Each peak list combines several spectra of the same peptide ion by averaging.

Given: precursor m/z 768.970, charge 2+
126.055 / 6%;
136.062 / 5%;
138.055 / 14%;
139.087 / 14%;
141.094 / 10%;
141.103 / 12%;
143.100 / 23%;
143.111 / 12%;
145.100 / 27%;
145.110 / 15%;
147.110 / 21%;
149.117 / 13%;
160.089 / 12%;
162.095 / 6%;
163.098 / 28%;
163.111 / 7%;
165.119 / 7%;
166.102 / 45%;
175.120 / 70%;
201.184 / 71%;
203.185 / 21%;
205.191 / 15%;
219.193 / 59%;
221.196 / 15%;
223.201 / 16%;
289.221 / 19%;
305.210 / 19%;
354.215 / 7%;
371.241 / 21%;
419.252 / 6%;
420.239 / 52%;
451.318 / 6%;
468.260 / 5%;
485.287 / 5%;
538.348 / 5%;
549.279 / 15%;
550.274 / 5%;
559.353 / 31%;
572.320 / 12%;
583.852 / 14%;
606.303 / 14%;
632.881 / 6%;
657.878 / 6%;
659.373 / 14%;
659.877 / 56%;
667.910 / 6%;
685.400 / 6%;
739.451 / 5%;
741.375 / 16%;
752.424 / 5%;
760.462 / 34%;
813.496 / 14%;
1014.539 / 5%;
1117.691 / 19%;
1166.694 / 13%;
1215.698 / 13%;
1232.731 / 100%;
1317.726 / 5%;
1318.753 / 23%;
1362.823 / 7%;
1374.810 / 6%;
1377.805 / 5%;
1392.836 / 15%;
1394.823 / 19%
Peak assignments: 175.120 y_1 | 371.241 y_3 | 485.287 y_4 | 572.320 y_5 | 685.400 y_6 | 1117.691 y_7 | 559.353 y_7 2+ | 420.239 b_1 | 1166.694 b_5 | 583.852 b_5 2+ | 1362.823 b_7 | 354.215 y_3-NH3 | 468.260 y_4-NH3 | 760.462 precursor-NH3 2+ | 305.210 whole tag
Suggested sequence: [iTRAQ8plex]-DK[iTRAQ8plex]LSNPVR (confidence 99%)
Species: Escherichia coli

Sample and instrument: The sample was prepared from Escherichia coli. Note that fragmentation was by HCD.